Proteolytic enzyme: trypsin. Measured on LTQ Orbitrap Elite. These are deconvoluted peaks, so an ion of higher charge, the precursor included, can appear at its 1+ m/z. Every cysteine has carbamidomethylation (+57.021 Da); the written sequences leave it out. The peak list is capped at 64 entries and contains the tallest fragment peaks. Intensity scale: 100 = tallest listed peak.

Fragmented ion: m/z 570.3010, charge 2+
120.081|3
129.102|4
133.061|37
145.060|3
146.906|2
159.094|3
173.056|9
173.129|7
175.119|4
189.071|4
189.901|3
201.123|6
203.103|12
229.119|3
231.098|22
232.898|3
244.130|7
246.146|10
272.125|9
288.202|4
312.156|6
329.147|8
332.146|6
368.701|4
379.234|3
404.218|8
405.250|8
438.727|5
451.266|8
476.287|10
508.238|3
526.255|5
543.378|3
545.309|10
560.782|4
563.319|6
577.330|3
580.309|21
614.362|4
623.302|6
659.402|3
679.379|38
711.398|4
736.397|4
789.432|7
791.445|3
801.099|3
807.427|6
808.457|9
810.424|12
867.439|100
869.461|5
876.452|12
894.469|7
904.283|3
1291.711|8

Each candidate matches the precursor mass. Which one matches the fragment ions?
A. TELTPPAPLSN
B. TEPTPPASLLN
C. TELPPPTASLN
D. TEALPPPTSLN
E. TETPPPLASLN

Choice E (TETPPPLASLN).

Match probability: 0.99
What each peak is: 133.061 [y1], 231.098 [b2], 876.452 [b9-H2O], 203.103 [a2], 246.146 [y2], 476.287 [int PPPLA], 808.457 [y8], 404.218 [y4], 405.250 [int PPPL], 894.469 [b9], 332.146 [b3], 563.319 [int PPPLAS], 807.427 [b8], 623.302 [b6], 526.255 [b5], 711.398 [y7], 614.362 [y6], 736.397 [b7], 229.119 [y2-NH3], 791.445 [y8-NH3], 379.234 [int PPLA], 508.238 [b5-H2O]